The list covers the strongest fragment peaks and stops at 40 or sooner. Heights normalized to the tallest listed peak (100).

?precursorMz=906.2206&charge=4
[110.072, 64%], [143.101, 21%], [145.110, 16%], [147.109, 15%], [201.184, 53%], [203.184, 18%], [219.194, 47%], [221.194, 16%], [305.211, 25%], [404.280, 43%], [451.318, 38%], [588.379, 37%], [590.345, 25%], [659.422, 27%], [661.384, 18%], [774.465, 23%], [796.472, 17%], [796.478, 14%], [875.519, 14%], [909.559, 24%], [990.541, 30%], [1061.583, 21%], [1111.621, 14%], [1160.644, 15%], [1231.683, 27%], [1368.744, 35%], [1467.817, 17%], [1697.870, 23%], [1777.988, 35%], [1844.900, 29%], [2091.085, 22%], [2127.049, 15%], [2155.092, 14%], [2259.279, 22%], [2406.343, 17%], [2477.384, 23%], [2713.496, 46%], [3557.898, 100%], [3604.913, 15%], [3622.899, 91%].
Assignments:
* 451.318 = y1
* 588.379 = y2
* 659.422 = y3
* 796.472 = y4
* 909.559 = y5
* 1111.621 = y7
* 1777.988 = y14
* 2155.092 = y17
* 404.280 = b1
* 590.345 = b3
* 661.384 = b4
* 774.465 = b5
* 875.519 = b6
* 990.541 = b7
* 1061.583 = b8
* 1160.644 = b9
* 1231.683 = b10
* 1368.744 = b11
* 1467.817 = b12
* 1697.870 = b14
* 1844.900 = b15
* 2127.049 = b18
* 2091.085 = y17-CH4SO
* 110.072 = H immonium
* 305.211 = tag ion
Interpretation: [+304.2054]-VADALTN[+0.9840]AVAHVDDM[+15.9949]PNALSALSDLHAHK[+304.2054]
P(correct): 0.99
Molecular formula: C142[13C]14H253N43[15N]2O51S
Theoretical neutral mass: 3620.8718 Da
Mass error: -5.1 ppm
Explained intensity: 56%
Bond coverage: 20 of 28
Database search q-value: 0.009
Taxon: Homo sapiens
Neutral mass: 3620.853 Da
Order not shown by the fragments: A2-D3, P16-A18, L19-L22, S23-D24

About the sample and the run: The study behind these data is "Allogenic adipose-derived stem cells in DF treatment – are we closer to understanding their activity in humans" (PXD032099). Material from Homo sapiens was analysed. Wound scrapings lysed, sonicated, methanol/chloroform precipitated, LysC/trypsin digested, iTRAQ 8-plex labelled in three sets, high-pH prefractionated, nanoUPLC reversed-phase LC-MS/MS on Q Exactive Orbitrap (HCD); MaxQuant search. Conditions of this sample: material: wound scraping; clinical group: neuropathic diabetic foot ulcer. The digesting enzyme was trypsin. The data come from Q Exactive. Processing: isotope clusters collapsed and converted to charge 1; other peaks left as measured.